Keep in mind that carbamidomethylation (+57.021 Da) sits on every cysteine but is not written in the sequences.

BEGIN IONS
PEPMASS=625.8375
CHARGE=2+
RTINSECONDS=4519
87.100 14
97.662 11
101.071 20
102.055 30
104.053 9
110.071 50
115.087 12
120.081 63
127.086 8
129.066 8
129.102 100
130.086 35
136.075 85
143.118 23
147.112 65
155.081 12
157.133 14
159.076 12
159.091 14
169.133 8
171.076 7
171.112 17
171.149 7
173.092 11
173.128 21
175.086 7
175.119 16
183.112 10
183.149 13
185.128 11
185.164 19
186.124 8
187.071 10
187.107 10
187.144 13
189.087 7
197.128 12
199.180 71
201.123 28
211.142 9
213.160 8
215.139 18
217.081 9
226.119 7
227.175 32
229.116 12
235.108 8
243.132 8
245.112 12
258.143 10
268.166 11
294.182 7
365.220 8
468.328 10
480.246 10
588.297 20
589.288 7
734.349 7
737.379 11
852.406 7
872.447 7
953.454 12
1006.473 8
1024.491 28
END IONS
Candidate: IIATDSAVN[Deamidated]AFK (98%)
PTMs: deamidation on N9
Molecular formula: C56H91N13O19
Precursor mass error: +4.0 ppm
Bonds covered: 8 of 11
Measured neutral mass: 1249.660 Da
Stretches of unproven order: S6-V8
Assigned peaks: 129.102 -> y1-H2O, 199.180 -> a2, 147.112 -> y1, 120.081 -> imm F, 130.086 -> y1-NH3, 227.175 -> b2, 1024.491 -> y10, 953.454 -> y9, 737.379 -> y7, 258.143 -> int SAV, 480.246 -> y4, 365.220 -> y3, 1006.473 -> y10-H2O, 294.182 -> y2, 852.406 -> y8

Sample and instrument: Protease: trypsin. Acquisition details: instrument Q Exactive Plus, fragmentation HCD.